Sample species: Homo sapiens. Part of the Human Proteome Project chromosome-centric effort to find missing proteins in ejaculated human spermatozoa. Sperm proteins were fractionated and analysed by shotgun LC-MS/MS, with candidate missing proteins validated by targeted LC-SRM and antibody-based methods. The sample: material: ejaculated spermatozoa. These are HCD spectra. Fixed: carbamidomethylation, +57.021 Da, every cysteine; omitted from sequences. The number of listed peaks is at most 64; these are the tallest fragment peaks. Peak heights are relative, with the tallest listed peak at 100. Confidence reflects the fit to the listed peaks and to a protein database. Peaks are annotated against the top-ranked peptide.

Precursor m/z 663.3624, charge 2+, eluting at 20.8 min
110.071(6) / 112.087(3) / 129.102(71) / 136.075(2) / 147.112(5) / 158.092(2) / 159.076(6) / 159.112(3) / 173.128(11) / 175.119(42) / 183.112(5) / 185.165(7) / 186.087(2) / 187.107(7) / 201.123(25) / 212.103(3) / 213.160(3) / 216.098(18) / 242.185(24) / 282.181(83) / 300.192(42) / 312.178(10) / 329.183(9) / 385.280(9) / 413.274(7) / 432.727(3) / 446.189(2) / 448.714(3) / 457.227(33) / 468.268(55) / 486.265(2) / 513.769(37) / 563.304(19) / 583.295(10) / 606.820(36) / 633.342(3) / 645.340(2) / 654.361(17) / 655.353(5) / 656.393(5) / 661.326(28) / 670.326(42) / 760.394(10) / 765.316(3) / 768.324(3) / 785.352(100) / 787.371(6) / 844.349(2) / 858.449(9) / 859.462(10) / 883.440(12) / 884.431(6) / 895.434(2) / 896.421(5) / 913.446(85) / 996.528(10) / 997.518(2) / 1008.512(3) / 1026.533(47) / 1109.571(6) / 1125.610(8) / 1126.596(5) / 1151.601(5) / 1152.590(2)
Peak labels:
- y1, 175.12
- y2, 312.18
- y4, 468.27
- y5, 583.30
- y6, 670.33
- y7, 785.35
- y8, 913.45
- y8++, 457.23
- y9, 1026.53
- y9++, 513.77
- y10, 1125.61
- y10++, 563.30
- y11++, 606.82
- b2, 201.12
- b3, 300.19
- b4, 413.27
- b6, 656.39
- b8, 858.45
- b11, 1151.60
- y1-NH3, 158.09
- y7-NH3, 768.32
- y8-H2O, 895.43
- y8-NH3, 896.42
- y8-NH3++, 448.71
- y9-H2O, 1008.51
- b2-H2O, 183.11
- b3-H2O, 282.18
- b10-H2O, 996.53
- b10-NH3, 997.52
- a2, 173.13
- a4, 385.28
- precursor-H2O++, 654.36
- int. SV-CO, 159.11
- int. VL-CO, 185.17
- int. SV, 187.11
- int. VL, 213.16
- int. LK, 242.19
- int. KDSD, 446.19
- imm(H), 110.07
- imm(R-NH3), 112.09
Best hit: LSVLKDSDGVHR, confident
Mods: none
Elemental formula: C56H96N18O19
Monoisotopic mass: 1324.7099 Da
Bond coverage: 10 of 11
Observed mass: 1324.710 Da